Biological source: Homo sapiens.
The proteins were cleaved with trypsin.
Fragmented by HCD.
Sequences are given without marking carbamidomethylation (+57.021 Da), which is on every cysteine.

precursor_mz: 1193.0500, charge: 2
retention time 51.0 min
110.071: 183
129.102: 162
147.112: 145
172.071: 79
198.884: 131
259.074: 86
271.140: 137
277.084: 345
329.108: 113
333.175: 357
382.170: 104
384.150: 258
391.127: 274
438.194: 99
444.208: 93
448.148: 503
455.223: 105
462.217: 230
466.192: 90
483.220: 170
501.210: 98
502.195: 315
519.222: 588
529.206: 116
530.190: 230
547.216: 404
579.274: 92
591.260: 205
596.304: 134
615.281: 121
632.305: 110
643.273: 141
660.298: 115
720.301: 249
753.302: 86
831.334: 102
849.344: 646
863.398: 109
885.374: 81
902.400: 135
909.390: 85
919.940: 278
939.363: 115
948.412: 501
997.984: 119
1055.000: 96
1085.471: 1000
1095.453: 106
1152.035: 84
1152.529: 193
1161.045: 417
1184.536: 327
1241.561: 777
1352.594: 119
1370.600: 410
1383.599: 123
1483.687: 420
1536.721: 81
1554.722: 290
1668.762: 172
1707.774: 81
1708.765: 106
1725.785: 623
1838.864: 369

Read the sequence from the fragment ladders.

From precursor m/z 1193.0500 and charge 2+, the neutral mass comes to 2384.085 Da.

y series from the C-terminal end, starting value H2O + H+ (19.018):
y1 147.112: +128.094 = K
y? 333.175: +186.063 = a gap that may be W, or A + D, or E + G (this step gives no order)
y? 462.217: +129.042 = E
y? 591.260: +129.043 = E
y? 720.301: +129.041 = E
y? 849.344: +129.043 = E
y? 948.412: +99.068 = V
y? 1085.471: +137.059 = H
y? 1184.536: +99.065 = V
y? 1241.561: +57.025 = G
y? 1370.600: +129.039 = E
y? 1483.687: +113.087 = L/I
y? 1554.722: +71.035 = A
y? 1668.762: +114.040 = N
y? 1725.785: +57.023 = G
y? 1838.864: +113.079 = L/I
From the final y ion to the full peptide (MH+): 546.23 = a stretch that the mass alone does not identify

b-ion series, N-terminus onward, starting at 1.007 (a proton):
b2 277.084: +276.077 = a gap that may be E + M(+15.99) (this step gives no order)
b3 391.127: +114.043 = N
b4 448.148: +57.021 = G
b5 547.216: +99.068 = V
b6 660.298: +113.082 = L/I
b? 902.400: +242.102 = a gap that may be N + Q (this step gives no order)

So far the sequence reads [gap 276.077]NGVLGNALEGVHVEEEE[gap 186.063]K, with masses in place of the unread parts. L stands for leucine or isoleucine, which have the same mass.

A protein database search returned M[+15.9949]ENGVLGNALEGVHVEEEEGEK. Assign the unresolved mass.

276.077 Da is M[+15.9949]E, whose residues add up to 276.078.
186.063 Da is GE, whose residues add up to 186.064.
The whole peptide comes to 2384.080 Da, against 2384.085 measured.

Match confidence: 99%
Matched peaks:
110.071,Imm-H
129.102,y1-18
147.112,y1
172.071,internal NG
259.074,b2-18
271.140,internal NGV
277.084,b2
333.175,y3
384.150,b4-64
391.127,b3
444.208,y4-18
448.148,b4
462.217,y4
483.220,b5-64
519.222,a5
529.206,b5-18
530.190,b5-17
547.216,b5
591.260,y5
596.304,b6-64
632.305,a6
643.273,b6-17
660.298,b6
720.301,y6
831.334,y7-18
849.344,y7
863.398,y16^2
885.374,b9-17
902.400,b9
919.940,y17^2
948.412,y8
997.984,y19^2
1055.000,y20^2
1085.471,y9
1161.045,parent-64^2
1184.536,y10
1241.561,y11
1352.594,y12-18
1370.600,y12
1483.687,y13
1554.722,y14
1668.762,y15
1707.774,y16-18
1708.765,y16-17
1725.785,y16
1838.864,y17